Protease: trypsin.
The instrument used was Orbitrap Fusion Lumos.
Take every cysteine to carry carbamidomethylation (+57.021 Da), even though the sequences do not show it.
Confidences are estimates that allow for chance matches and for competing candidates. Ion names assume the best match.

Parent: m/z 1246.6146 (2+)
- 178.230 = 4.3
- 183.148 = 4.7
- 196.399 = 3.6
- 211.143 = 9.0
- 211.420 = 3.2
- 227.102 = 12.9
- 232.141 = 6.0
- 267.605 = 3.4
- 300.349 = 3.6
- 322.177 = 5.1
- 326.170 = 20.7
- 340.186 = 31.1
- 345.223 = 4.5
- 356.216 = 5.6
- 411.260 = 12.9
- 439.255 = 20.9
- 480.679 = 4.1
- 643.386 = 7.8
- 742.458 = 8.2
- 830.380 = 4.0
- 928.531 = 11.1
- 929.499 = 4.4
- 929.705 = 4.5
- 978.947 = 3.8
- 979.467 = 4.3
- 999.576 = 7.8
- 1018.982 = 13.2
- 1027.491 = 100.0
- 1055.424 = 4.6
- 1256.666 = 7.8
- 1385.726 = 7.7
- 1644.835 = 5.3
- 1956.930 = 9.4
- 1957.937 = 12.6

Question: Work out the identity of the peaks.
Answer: 232.14 y2 | 345.22 y3 | 643.39 y6 | 742.46 y7 | 928.53 y8 | 999.58 y9 | 1256.67 y11 | 1385.73 y12 | 1956.93 y17 | 1027.49 y18^2 | 211.14 b2 | 340.19 b3 | 439.26 b4 | 1018.98 y18-NH3^2 | 322.18 b3-H2O | 183.15 a2 | 411.26 a4 | 227.10 int. PE | 326.17 int. PEV | 1957.94 y17 13C

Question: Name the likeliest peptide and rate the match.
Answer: LPEVPPSEEEEQEAWVNALLGR
ID confidence: very high, 99%

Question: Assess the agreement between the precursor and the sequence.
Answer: m/z calculated: 1246.6188. Resulting error: -3.4 ppm.